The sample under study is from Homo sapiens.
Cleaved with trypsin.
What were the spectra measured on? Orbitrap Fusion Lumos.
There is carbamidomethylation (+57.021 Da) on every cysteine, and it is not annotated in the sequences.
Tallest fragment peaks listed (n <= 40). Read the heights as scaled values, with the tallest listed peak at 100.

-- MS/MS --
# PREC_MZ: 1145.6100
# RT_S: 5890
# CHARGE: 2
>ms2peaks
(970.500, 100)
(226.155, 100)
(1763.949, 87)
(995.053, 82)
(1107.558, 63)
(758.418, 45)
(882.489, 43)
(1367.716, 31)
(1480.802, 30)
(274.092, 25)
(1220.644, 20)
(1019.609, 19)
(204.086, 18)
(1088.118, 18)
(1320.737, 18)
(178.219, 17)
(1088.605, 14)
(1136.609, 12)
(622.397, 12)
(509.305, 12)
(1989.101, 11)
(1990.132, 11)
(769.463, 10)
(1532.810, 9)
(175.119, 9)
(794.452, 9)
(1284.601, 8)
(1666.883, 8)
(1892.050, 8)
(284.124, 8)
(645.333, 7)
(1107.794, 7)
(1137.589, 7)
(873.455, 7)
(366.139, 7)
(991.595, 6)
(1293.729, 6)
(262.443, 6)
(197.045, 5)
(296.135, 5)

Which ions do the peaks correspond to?
mz,ion
175.119,y1
226.155,int(PK)
284.124,b3-H2O
622.397,int(PKPSVL)
645.333,y7
758.418,y8
873.455,y9
882.489,y17 2+
970.500,y10
995.053,y19 2+
1107.558,y11
1136.609,p-H2O 2+
1220.644,y12
1320.737,b12
1367.716,y13
1480.802,y14
1532.810,b14
1666.883,y16
1763.949,y17
1892.050,y18
1989.101,y19

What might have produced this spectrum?
DSVPKPSVLFLHPDLGVGGAER (secure)

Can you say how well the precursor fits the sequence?
theoretical_mz=1145.6131; error=-2.7 ppm.

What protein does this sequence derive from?
Alpha-1,3/1,6-mannosyltransferase ALG2 (ALG2, Q9H553), residues 10 to 31.

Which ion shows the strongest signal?
The peak at m/z 970.500 comes from y10, that is, the last 10 residues (PDLGVGGAER), charge 1+.

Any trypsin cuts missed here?
None.